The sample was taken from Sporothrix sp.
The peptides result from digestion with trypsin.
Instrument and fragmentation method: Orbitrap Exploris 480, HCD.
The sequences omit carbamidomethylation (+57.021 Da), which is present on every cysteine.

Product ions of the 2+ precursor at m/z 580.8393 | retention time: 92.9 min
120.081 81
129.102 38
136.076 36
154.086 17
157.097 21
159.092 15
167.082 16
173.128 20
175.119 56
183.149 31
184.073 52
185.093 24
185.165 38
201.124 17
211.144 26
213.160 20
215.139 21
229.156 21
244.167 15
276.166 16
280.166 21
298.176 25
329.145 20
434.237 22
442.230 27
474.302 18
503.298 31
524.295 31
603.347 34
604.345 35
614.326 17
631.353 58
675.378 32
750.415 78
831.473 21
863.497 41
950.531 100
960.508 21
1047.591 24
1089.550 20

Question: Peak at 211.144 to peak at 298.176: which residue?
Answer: The distance between the peaks is 87.032, which fits the residue mass of serine (S), 87.032.

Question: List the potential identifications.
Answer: LPSLFEVLSR [near certain]

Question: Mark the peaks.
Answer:
y(1) +R	175.119
y(4) +VLS	474.302
y(5) +E	603.347
y(6) +F	750.415
y(7) +L	863.497
y(8) +S	950.531
y(9) +P	1047.591
y(9)^2	524.295
b(2) +LP	211.144
b(3) +S	298.176
b(3)-H2O	280.166
a(2)	183.149
internal PS-CO	157.097
internal PS-H2O	167.082
internal SL-CO	173.128
internal PS	185.093
internal VL-CO	185.165
internal SL	201.124
internal VL	213.160
imm(F)	120.081

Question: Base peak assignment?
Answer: For m/z 950.531, the assignment is y(8): the last 8 residues (SLFEVLSR), charge 1+.

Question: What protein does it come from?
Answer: Bud site selection protein, Revert to axial protein 1 (RAX1, A0ABP0AKK7, Sporothrix eucalyptigena), residues 21 to 30; the same sequence is also encoded elsewhere (other genes: 1).